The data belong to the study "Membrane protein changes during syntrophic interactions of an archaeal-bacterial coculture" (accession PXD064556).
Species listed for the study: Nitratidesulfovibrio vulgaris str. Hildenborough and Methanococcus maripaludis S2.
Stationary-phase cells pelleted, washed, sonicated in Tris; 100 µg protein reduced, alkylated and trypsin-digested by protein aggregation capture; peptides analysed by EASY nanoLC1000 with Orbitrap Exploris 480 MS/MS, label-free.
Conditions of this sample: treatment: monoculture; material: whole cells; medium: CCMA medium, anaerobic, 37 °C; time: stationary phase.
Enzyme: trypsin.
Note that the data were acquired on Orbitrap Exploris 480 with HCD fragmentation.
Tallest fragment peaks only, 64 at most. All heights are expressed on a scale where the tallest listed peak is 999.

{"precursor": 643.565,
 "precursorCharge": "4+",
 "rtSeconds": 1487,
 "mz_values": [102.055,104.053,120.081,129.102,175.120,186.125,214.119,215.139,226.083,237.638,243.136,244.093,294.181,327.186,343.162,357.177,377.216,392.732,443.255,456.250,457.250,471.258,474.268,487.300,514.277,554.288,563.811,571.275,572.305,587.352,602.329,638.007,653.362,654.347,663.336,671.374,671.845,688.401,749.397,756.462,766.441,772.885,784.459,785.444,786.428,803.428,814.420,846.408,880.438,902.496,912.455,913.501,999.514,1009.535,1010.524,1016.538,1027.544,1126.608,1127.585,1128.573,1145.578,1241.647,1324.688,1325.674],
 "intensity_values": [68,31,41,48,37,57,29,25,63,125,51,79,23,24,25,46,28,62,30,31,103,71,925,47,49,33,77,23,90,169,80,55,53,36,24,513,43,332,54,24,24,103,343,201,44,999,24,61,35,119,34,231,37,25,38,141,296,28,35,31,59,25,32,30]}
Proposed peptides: {"GATVHGHSLRLDENGM[+15.9949]MFDALQR": "fairly high, 90%"}
Elemental formula: C107H171N35O35S2
Calculated mass: 2570.2118 Da
Bonds covered: 9 of 22
Order taken from the database: G1-L9, D12-G15, A20-Q22
Fragment ions:
imm E 102.055
imm M 104.053
imm F 120.081
y1 175.120
b11^3 377.216
y4 487.300
y14^3 571.275
y5 602.329
y6 749.397
b15^2 772.885
b16^2 846.408
y7 880.438
b10-NH3 999.514
b10 1016.538
Probably mixed in: KQDVTVIENVDTLPTTR (3+, m/z 643.68): b4 471.258, y4 474.268, b5 572.305, y5 587.352, b6 671.374, y6 688.401, b7 784.459, y7 803.428, y8 902.496, b8 913.501, b9 1027.544, y10 1145.578, b11 1241.647